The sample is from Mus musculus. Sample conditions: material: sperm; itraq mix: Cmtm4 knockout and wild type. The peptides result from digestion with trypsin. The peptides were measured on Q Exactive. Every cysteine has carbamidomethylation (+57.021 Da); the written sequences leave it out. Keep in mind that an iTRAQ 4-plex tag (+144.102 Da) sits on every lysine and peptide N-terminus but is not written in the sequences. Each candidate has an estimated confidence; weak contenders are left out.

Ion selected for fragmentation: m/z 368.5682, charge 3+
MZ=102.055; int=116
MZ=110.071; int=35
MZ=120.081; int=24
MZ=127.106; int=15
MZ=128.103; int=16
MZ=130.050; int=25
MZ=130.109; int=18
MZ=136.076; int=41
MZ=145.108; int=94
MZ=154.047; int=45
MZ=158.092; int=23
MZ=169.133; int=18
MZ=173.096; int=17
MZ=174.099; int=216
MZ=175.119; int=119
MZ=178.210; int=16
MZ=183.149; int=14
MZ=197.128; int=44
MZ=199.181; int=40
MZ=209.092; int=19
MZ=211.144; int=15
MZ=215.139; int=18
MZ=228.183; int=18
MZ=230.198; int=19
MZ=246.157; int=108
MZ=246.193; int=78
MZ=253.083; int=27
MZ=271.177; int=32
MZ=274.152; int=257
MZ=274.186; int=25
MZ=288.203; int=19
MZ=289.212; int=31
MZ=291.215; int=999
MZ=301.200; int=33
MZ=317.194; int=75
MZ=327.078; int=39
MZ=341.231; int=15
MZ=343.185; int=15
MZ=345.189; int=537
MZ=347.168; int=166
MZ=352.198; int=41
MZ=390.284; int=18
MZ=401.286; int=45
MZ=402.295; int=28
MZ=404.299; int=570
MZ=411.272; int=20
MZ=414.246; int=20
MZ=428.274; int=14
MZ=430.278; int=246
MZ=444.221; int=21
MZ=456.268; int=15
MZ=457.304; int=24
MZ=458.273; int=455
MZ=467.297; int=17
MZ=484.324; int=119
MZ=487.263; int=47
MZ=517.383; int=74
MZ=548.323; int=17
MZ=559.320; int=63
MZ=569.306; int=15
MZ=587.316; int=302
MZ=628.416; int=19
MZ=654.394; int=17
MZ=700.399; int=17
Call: EALELLK
Match confidence: very weak
Runners-up: EALELIK (very weak); EAIEILK (very weak); EAIELIK (very weak)
Interpreted peaks, taking the likeliest candidate: 291.215 y1, 404.299 y2, 517.383 y3, 274.152 b1, 345.189 b2, 458.273 b3, 587.316 b4, 700.399 b5, 274.186 y1-NH3, 628.416 y4-H2O, 569.306 b4-H2O, 246.157 a1, 317.194 a2, 430.278 a3, 559.320 a4, 102.055 Imm-E, 145.108 tag ion